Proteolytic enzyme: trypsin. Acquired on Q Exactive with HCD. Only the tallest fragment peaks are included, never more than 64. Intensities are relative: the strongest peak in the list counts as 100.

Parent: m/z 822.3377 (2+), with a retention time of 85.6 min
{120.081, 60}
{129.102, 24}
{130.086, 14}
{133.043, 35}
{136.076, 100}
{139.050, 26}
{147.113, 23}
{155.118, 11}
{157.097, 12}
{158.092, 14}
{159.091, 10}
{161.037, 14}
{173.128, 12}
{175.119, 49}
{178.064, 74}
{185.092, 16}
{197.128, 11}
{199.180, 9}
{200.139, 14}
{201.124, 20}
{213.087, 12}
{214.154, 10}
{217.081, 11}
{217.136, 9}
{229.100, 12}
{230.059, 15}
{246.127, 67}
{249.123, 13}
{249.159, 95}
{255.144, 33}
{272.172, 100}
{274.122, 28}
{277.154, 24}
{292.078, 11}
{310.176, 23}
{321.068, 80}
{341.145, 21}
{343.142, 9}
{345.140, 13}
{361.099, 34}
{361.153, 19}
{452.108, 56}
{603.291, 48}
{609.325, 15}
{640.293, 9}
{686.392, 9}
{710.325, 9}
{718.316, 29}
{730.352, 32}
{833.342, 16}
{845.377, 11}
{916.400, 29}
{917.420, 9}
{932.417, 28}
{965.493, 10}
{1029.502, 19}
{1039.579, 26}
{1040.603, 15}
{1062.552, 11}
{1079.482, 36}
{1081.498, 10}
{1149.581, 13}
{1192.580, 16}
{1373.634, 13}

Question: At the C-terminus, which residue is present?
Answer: Arginine, symbol R.

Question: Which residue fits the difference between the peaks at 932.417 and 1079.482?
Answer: The gap equals 147.065 and corresponds to phenylalanine (F), which has a residue mass of 147.068.

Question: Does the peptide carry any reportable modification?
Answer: Yes. Modification list: carbamidomethylation on C1 and carbamidomethylation on C2.

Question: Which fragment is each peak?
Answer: 175.119 (y1 +R), 272.172 (y2 +P), 603.291 (y5 +MAE), 718.316 (y6 +D), 833.342 (y7 +D), 932.417 (y8 +V), 1079.482 (y9 +F), 321.068 (b2 +C(cam)C(cam)), 452.108 (b3 +M), 158.092 (y1-NH3), 255.144 (y2-NH3), 133.043 (a1), 120.081 (immonium F)

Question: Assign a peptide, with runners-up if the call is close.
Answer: C(cam)C(cam)MLFVDDMAEPR
Match confidence: confident

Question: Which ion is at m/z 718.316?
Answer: m/z 718.316: y6, the last 6 residues (DMAEPR), charge 1+.